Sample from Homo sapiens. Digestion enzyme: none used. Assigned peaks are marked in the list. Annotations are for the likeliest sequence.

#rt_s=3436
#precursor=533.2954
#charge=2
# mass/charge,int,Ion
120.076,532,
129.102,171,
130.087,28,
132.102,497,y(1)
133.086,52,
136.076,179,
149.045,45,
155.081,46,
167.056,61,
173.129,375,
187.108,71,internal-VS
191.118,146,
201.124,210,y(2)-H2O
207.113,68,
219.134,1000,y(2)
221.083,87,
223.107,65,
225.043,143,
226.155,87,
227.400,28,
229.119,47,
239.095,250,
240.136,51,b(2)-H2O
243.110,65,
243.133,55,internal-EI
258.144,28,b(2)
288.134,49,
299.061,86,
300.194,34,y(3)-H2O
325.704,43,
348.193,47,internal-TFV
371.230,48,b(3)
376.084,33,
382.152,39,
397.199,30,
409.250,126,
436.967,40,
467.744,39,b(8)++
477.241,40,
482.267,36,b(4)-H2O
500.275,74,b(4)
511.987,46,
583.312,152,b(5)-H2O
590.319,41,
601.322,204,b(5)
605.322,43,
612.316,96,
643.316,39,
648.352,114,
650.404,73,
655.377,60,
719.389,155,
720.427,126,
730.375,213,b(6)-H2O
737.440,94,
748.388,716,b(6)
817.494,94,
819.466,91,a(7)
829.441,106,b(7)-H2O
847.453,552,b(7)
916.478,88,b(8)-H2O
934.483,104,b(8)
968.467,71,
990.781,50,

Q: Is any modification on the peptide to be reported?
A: Modifications to report: none.

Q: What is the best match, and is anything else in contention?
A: KEIETFVSL, 0.98

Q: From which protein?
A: Inositol 1,4,5-trisphosphate-gated calcium channel ITPR2 (ITPR2, Q14571), residues 613 to 621.